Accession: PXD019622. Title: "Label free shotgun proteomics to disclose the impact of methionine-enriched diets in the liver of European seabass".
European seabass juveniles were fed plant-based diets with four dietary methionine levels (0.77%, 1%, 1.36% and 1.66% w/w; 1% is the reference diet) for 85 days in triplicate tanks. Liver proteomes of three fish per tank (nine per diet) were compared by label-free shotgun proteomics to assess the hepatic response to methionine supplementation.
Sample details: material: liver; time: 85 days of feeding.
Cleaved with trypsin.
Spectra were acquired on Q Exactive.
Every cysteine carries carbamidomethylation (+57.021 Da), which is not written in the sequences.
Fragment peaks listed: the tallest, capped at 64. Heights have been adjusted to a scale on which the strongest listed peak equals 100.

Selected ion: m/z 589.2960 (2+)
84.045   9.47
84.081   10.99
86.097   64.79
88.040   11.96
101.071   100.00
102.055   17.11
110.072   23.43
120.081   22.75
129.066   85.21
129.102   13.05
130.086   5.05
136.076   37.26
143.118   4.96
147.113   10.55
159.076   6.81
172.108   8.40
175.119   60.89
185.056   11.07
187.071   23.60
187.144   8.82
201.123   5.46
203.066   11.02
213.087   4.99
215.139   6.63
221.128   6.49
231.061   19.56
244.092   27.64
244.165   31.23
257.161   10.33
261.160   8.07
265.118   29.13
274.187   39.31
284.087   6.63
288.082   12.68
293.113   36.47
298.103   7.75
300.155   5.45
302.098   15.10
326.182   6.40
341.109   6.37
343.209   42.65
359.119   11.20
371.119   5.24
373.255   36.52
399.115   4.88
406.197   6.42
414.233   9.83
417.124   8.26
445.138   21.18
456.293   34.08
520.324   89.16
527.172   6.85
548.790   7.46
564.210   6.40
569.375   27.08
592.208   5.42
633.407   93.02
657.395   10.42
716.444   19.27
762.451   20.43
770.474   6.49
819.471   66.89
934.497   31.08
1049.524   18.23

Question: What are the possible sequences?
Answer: GADDGELFVVR [confident]

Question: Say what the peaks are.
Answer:
mz,ion
84.045,immonium E-H2O
86.097,immonium L/I
88.040,immonium D
101.071,a2
102.055,immonium E
120.081,immonium F
129.066,b2
159.076,internal AD-CO
175.119,y1
187.071,internal AD
203.066,internal DD-CO
231.061,internal DD
244.092,b3
257.161,y2-NH3
261.160,internal LF
274.187,y2
288.082,internal DDG
300.155,internal GEL
302.098,internal ADD
341.109,b4-H2O
359.119,b4
373.255,y3
417.124,internal DDGE
520.324,y4
527.172,b6-H2O
633.407,y5
762.451,y6
819.471,y7
934.497,y8
1049.524,y9

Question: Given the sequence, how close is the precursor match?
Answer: m/z (calc) = 589.2960; error = 0.0 ppm.